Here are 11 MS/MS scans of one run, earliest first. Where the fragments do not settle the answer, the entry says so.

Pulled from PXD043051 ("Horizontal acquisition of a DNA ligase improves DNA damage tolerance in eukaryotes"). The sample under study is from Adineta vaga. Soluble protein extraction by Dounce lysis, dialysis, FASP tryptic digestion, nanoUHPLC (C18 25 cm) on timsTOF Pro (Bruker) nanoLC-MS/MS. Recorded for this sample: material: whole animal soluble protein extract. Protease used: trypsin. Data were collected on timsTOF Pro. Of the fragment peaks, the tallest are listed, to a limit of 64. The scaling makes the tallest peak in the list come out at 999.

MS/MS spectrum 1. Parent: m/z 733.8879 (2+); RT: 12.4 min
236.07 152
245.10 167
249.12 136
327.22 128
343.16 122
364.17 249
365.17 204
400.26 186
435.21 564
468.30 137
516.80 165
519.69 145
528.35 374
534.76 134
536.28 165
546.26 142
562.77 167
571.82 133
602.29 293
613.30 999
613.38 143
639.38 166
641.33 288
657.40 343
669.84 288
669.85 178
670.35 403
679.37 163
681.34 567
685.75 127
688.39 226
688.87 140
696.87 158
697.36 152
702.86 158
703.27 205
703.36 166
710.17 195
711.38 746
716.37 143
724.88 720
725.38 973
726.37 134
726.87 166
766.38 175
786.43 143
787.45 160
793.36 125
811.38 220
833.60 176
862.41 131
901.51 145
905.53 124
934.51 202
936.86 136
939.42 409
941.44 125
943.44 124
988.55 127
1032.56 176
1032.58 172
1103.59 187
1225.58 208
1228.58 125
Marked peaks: none made
Match: no confident match
Precursor neutral mass: 1465.761 Da

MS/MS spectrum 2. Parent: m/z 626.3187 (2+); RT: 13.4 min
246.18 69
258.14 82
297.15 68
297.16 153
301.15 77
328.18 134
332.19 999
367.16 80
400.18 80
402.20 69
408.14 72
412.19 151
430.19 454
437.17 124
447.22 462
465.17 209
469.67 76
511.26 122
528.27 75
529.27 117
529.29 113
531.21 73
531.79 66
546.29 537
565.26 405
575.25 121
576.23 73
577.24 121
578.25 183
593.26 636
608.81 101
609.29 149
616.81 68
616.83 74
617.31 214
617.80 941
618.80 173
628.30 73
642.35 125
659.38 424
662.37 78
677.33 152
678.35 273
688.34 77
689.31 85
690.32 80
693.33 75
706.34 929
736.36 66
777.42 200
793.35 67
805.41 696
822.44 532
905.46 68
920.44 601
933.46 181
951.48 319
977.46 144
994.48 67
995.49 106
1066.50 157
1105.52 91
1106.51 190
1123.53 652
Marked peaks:
y2-NH3+: 258.14
b3+: 301.15
internal IVN(deam): 328.18
y3+: 332.19
internal VN(deam)GQ: 400.18
a4+: 402.20
b4-H2O+: 412.19
b4+: 430.19
y4+: 447.22
y5+: 546.29
a5+: 565.26
b5-H2O+: 575.25
b5-NH3+: 576.23
b5+: 593.26
p-H2O++: 617.31
p-NH3++: 617.80
y6-NH3+: 642.35
y6+: 659.38
a6+: 678.35
b6-H2O+: 688.34
b6+: 706.34
a7+: 777.42
b7+: 805.41
y7+: 822.44
b8+: 920.44
y8-H2O+: 933.46
y8+: 951.48
b9+: 977.46
y9+: 1066.50
b10+: 1105.52
y10-NH3+: 1106.51
y10+: 1123.53
Match: KGDEYIVN(deam)GQK (very high, 99%)
Explained intensity: 77%; Bond coverage: 10 of 10; Precursor neutral mass: 1250.623 Da; Order not shown by the fragments: none

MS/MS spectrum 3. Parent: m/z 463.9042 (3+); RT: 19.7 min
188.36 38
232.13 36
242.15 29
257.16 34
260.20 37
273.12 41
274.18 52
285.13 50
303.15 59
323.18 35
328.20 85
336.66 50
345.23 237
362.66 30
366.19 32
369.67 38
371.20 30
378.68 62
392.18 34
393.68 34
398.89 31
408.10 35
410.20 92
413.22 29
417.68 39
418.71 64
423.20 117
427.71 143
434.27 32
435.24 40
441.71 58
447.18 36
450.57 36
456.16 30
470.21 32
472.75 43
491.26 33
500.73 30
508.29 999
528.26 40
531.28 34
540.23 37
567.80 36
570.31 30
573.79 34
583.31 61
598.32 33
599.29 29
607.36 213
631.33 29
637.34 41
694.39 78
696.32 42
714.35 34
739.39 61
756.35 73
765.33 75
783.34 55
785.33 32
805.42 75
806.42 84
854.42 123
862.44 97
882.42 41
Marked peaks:
y2-NH3+: 257.16
y2+: 274.18
internal HF: 285.13
y3-NH3+: 328.20
y3+: 345.23
b7++: 392.18
y8-NH3++: 423.20
b8++: 441.71
y4-NH3+: 491.26
y4+: 508.29
b4+: 528.26
y10++: 573.79
b11-H2O++: 599.29
y5+: 607.36
y6+: 694.39
b6+: 696.32
b7-H2O+: 765.33
b7+: 783.34
y7+: 805.42
a8+: 854.42
y8+: 862.44
b8+: 882.42
Match: DKHFGQ(-nh3)SVYAVR (moderate, 75%); alternatively something unlisted (very low, 25%)
Precursor neutral mass: 1388.691 Da

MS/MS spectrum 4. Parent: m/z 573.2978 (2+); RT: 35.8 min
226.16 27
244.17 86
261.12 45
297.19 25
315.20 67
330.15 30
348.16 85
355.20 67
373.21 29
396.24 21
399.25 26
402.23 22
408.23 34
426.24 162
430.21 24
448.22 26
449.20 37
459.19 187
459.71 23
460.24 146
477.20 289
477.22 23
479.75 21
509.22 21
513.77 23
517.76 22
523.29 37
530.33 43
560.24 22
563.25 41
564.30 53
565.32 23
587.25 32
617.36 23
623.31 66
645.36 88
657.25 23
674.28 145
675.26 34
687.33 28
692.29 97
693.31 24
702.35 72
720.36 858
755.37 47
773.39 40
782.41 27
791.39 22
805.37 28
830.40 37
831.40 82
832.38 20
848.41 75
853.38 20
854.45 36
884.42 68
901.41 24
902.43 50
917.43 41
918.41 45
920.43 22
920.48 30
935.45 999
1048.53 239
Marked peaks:
y2-H2O+: 226.16
y2+: 244.17
internal PYS-H2O: 330.15
internal PYS: 348.16
y3-H2O+: 355.20
y3+: 373.21
b4-H2O+: 408.23
b4+: 426.24
y8-NH3++: 459.71
y4+: 460.24
internal PYSE: 477.20
b5+: 523.29
p-H2O++: 564.30
y5+: 623.31
y6-H2O+: 702.35
y6+: 720.36
b7-H2O+: 755.37
b7+: 773.39
y7-H2O+: 830.40
y7-NH3+: 831.40
y7+: 848.41
b8-H2O+: 884.42
b8+: 902.43
y8-H2O+: 917.43
y8-NH3+: 918.41
y8+: 935.45
y9+: 1048.53
Match: PISQPYSEPK (very high, 99%)
Explained intensity: 72%; Bond coverage: 8 of 9; Precursor neutral mass: 1144.581 Da; Order not shown by the fragments: P9-K10

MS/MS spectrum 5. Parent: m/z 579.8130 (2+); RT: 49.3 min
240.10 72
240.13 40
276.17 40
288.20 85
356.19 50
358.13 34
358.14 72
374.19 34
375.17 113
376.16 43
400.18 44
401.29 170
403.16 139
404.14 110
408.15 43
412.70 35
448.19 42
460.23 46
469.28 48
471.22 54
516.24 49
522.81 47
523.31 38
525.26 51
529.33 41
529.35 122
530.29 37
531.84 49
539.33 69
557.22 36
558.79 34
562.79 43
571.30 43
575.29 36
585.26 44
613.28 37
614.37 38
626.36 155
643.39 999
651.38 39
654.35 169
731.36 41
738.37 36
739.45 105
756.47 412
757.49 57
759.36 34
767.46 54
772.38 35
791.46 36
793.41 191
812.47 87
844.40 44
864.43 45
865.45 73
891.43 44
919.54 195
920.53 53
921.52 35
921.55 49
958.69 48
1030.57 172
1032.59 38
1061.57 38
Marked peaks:
b2+: 240.10
y2+: 288.20
internal INQ: 356.19
a3+: 375.17
y3+: 401.29
b3+: 403.16
b4+: 516.24
y4+: 529.35
p-NH3++: 571.30
y5-NH3+: 626.36
y5+: 643.39
y6-NH3+: 739.45
y6+: 756.47
y7+: 919.54
y8-NH3+: 1030.57
Match: (pyro)-EQYINQLLR (moderate, 75%); alternatively something unlisted (very low, 25%)
Precursor neutral mass: 1157.611 Da

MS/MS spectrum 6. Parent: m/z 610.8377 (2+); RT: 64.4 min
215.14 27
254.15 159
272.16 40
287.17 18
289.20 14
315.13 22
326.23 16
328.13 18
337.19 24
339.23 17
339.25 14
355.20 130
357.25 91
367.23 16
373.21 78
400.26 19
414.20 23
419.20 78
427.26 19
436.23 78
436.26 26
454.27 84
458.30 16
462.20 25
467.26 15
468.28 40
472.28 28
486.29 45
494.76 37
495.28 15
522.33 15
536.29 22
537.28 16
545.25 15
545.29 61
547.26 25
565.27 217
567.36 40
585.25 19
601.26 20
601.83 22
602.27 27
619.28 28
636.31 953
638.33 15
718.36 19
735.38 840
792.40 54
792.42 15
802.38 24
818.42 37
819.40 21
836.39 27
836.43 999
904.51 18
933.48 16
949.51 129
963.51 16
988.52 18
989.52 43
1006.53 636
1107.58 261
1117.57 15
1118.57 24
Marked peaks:
b2+: 215.14
b3-H2O+: 254.15
b3+: 272.16
internal AEN: 315.13
b4-H2O+: 367.23
internal TGLT: 373.21
internal VAEN: 414.20
y3-NH3+: 419.20
y3+: 436.23
a5+: 458.30
internal AENF: 462.20
b5-H2O+: 468.28
b5+: 486.29
y9-H2O++: 494.76
y10-H2O++: 545.29
y4-H2O+: 547.26
y4+: 565.27
b6-H2O+: 567.36
p-H2O++: 601.83
y5-NH3+: 619.28
y5+: 636.31
y6+: 735.38
y7-H2O+: 818.42
y7-NH3+: 819.40
y7+: 836.43
y8+: 949.51
y9-H2O+: 988.52
y9+: 1006.53
y10+: 1107.58
Match: LTGLTVAENFR (very high, 99%)
Explained intensity: 84%; Bond coverage: 8 of 10; Precursor neutral mass: 1219.661 Da; Order not shown by the fragments: N9-R11

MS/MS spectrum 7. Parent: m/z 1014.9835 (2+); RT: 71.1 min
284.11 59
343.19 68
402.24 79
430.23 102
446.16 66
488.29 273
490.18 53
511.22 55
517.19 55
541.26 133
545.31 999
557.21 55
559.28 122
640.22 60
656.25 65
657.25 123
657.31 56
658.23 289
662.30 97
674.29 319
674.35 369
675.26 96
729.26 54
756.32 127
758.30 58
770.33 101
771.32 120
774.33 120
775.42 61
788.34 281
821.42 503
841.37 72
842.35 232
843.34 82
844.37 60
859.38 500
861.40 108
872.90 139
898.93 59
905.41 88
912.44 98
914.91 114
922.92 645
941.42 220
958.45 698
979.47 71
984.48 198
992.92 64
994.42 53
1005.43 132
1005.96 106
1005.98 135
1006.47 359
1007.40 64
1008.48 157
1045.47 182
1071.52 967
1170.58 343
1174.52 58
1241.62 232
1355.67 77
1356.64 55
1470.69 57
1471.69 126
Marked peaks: none made
Match: unassigned
Precursor neutral mass: 2027.952 Da

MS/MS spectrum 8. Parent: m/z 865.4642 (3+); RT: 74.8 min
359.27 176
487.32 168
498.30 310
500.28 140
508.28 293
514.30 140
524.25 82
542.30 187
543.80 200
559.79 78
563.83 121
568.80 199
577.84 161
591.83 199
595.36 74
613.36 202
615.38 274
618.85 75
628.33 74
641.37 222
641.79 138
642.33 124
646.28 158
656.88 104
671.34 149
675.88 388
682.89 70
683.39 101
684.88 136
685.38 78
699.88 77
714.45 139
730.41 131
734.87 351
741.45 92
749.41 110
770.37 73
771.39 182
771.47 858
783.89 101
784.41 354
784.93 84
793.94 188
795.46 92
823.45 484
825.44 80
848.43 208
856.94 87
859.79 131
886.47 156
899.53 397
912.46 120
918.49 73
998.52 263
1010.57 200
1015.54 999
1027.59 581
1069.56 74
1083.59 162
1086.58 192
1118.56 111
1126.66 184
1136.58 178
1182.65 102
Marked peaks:
y3+: 359.27
y4+: 487.32
b4+: 498.30
y9++: 514.30
b10-H2O++: 559.79
y10++: 563.83
b10++: 568.80
b5+: 595.36
y5+: 615.38
b11++: 642.33
internal PSEFGQ: 646.28
y6+: 714.45
b13++: 734.87
y7+: 771.47
b14++: 784.41
a7+: 795.46
b7+: 823.45
b15++: 848.43
p-NH3+++: 859.79
y16++: 886.47
y8+: 899.53
b16++: 912.46
y9-NH3+: 1010.57
y9+: 1027.59
b20++: 1118.56
y10+: 1126.66
b10+: 1136.58
Match: VELRPPMPSEFGQVQQGVQQIVK (moderate, 75%); alternatively something unlisted (very low, 25%)
Precursor neutral mass: 2593.371 Da

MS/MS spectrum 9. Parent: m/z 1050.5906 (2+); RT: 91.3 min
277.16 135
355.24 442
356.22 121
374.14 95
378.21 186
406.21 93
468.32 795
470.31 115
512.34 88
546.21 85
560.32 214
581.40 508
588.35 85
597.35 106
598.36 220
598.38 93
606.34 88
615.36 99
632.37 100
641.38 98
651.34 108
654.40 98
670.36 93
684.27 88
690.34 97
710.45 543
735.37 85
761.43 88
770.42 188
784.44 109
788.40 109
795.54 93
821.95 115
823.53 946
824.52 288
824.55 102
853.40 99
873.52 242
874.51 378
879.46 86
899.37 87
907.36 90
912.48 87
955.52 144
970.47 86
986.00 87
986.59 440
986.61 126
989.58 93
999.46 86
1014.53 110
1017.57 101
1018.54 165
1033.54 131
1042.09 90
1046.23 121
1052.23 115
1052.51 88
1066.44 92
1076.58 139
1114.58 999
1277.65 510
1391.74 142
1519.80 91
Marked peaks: none made
Match: not identified
Precursor neutral mass: 2099.167 Da

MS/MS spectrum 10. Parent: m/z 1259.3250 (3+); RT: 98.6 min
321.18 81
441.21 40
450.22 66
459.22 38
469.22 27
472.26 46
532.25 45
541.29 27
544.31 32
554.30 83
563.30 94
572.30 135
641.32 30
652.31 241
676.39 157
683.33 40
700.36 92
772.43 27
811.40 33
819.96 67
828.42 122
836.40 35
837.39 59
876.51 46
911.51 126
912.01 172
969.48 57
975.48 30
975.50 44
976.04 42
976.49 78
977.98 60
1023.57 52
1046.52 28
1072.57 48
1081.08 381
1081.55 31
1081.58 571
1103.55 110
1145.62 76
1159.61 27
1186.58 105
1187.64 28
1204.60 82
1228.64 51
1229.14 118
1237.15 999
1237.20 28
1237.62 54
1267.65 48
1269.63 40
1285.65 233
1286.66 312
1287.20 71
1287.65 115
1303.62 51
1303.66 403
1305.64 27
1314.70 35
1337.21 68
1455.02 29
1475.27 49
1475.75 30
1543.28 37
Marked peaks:
y3+: 321.18
b4-H2O+: 441.21
y4+: 450.22
b4+: 459.22
internal QQFQ: 532.25
a5+: 544.31
b5-H2O+: 554.30
y5+: 563.30
b5+: 572.30
y6+: 676.39
b6-NH3+: 683.33
b6+: 700.36
b7-NH3+: 811.40
b7+: 828.42
b8+: 975.48
b8+ iso1: 976.49
b9+: 1103.55
b10-H2O+: 1186.58
y21++: 1187.64
b10+: 1204.60
y23++: 1285.65
b11-NH3+: 1286.66
b11+: 1303.66
Match: TQQTIQQFQTVPPQPNQPSPLLQYFSTLLESSK as its M+2 isotope (moderate, 65%); alternatively TQQTIQQFQTVPPQPNQPSPLLQ(deam)YFSTLLESSK as its M+1 isotope (very low, 15%); alternatively TQQTIQQFQTVPPQPN(deam)QPSPLLQYFSTLLESSK as its M+1 isotope (very low, 5%); alternatively something unlisted (very low, 15%)
Precursor neutral mass: 3774.953 Da (M+2 peak)

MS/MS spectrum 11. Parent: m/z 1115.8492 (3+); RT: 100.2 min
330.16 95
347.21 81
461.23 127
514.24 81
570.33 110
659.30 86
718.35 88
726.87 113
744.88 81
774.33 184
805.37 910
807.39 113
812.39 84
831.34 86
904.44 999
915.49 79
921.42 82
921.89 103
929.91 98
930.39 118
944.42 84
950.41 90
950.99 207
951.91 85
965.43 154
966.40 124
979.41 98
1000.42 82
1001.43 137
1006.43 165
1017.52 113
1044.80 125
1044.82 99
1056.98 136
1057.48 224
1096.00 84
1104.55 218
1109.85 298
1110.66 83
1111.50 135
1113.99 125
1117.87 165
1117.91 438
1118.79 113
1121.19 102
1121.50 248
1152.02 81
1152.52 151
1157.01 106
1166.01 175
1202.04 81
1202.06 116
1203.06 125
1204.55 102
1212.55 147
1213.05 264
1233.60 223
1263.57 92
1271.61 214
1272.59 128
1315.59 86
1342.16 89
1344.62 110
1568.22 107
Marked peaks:
b3+: 330.16
y4+: 461.23
b6+: 659.30
y6+: 718.35
y14++: 744.88
b7+: 774.33
y7+: 805.37
b8+: 831.34
y8+: 904.44
b9+: 944.42
y9+: 1017.52
y10+: 1104.55
p-H2O+++: 1109.85
y20++: 1152.02
y20++ iso1: 1152.52
y11+: 1233.60
Match: TLDTNNDGLVNWTDFEAAIESIVSQEDAQK with a sodium ion in place of a proton (+21.982 Da); the site is not settled (low, 40%); alternatively something unlisted (low, 60%)
Precursor neutral mass: 3344.526 Da